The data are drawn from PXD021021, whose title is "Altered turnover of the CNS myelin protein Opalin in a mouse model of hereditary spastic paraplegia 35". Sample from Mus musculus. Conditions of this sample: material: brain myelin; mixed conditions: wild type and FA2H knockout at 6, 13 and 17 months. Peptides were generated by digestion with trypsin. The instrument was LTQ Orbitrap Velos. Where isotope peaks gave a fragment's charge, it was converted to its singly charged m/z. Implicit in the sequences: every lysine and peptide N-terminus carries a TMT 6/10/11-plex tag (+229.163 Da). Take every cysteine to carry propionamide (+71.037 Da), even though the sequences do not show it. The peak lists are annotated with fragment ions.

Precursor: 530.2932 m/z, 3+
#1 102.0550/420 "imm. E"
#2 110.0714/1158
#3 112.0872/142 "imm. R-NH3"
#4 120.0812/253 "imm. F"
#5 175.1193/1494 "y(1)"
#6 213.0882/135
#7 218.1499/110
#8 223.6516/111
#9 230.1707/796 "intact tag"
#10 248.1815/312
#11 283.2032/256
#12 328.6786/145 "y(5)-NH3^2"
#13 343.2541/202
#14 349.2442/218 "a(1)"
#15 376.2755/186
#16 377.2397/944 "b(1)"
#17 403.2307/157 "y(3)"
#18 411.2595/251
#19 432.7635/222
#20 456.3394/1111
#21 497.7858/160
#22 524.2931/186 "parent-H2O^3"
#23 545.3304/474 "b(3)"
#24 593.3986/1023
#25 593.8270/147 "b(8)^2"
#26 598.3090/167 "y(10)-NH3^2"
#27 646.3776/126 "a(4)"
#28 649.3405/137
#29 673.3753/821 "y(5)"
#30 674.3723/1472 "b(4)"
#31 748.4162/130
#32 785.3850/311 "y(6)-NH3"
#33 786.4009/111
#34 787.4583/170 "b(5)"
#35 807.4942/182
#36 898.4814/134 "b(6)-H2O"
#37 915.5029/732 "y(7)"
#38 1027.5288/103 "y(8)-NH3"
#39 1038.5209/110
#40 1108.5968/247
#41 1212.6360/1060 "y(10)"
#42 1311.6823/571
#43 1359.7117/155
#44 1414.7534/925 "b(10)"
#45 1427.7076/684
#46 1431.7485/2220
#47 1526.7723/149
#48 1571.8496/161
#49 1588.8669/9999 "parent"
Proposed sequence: FPAELENRIDR [firm, 99%]
Theoretical neutral mass: 1587.8572 Da
Precursor error: +0.4 ppm
Backbone bonds with an ion: 7 of 10
Taxon: Mus musculus
Order taken from the database: P2-A3, N7-R8, I9-D10